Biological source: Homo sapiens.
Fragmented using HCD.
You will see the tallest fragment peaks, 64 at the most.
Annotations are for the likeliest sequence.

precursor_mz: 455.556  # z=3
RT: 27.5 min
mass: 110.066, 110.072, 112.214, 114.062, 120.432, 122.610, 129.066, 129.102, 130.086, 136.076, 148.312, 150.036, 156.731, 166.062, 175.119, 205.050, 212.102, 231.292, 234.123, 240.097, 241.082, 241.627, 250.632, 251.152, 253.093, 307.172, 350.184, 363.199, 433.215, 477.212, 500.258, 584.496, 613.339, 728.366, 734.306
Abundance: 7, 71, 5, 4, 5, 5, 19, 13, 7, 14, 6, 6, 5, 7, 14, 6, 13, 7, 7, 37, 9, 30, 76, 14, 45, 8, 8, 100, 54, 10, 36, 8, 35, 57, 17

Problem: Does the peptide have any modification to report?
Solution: No, none to report.

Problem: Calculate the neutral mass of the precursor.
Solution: Taking the proton mass 1.00728 off the m/z and then multiplying by 3 gives 1363.646 Da.

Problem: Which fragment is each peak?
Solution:
y1 +R 175.119
y3 +ST 363.199
y4 +H 500.258
y4²⁺ 250.632
y5 +I 613.339
y5²⁺ 307.172
y6 +D 728.366
y7²⁺ +H 433.215
y4-H2O²⁺ 241.627
b2-H2O 240.097
b2-NH3 241.082
b6-H2O 734.306
internal LH 251.152
internal HD 253.093
imm(H) 110.072

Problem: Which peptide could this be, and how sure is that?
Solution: EQELHDIHSTR
Certainty: 99%

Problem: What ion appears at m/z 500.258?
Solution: You are looking at y4 at m/z 500.258, which corresponds to the last 4 residues (HSTR), charge 1+.